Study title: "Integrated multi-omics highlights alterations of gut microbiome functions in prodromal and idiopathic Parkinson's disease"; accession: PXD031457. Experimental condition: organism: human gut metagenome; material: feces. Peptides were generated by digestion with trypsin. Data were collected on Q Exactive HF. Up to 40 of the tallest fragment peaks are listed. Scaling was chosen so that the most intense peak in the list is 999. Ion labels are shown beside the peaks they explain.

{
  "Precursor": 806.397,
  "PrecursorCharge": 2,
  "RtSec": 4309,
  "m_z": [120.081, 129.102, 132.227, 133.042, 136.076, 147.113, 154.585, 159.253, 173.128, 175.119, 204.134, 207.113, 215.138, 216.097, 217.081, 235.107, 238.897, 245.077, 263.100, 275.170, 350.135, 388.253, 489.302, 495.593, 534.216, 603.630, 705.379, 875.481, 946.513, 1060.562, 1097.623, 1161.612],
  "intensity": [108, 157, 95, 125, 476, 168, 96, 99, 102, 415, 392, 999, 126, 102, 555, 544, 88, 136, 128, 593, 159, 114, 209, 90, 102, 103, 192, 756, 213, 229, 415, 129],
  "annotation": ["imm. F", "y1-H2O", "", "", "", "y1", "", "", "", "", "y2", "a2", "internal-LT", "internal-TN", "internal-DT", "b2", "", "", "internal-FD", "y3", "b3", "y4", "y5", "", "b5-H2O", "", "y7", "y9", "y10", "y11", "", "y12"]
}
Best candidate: SFDTTNAGLTDTLAGK
Certainty: 0.99
Chemical formula: C68H110N18O27; Explained intensity: 73%; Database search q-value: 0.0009; Observed mass: 1610.779 Da